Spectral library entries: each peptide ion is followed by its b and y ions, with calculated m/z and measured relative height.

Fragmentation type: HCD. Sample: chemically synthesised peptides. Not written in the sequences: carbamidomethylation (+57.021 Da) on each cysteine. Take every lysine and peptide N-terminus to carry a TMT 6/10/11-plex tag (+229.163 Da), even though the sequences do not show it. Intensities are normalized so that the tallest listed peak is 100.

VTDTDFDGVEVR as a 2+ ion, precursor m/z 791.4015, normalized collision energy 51
175.12 / 100 <y1>
274.19 / 59 <y2>
329.24 / 27 <b1>
403.23 / 2 <y3>
430.29 / 13 <b2>
502.30 / 2 <y4>
545.31 / 42 <b3>
559.32 / 31 <y5>
646.36 / 7 <b4>
674.35 / 4 <y6>
761.39 / 34 <b5>
821.42 / 4 <y7>
908.46 / 1 <b6>
1023.48 / 6 <b7>
1080.50 / 2 <b8>

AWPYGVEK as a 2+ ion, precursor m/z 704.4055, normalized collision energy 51
301.21 / 100 <b1>
376.28 / 22 <y1>
487.29 / 21 <b2>
505.32 / 15 <y2>
584.34 / 1 <b3>
604.39 / 4 <y3>
661.41 / 11 <y4>
747.40 / 2 <b4>
804.42 / 2 <b5>
824.47 / 5 <y5>
921.52 / 4 <y6>

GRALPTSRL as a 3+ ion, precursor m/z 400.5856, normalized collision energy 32
132.10 / 8 <y1>
222.15 / 42 <b2²⁺>
257.67 / 15 <b3²⁺>
287.17 / 27 <y5²⁺>
314.21 / 23 <b4²⁺>
375.24 / 12 <y3>
413.26 / 19 <b6²⁺>
443.29 / 8 <b2>
456.78 / 23 <b7²⁺>
457.28 / 8 <y8²⁺>
476.28 / 27 <y4>
573.34 / 100 <y5>
686.42 / 8 <y6>
757.46 / 8 <y7>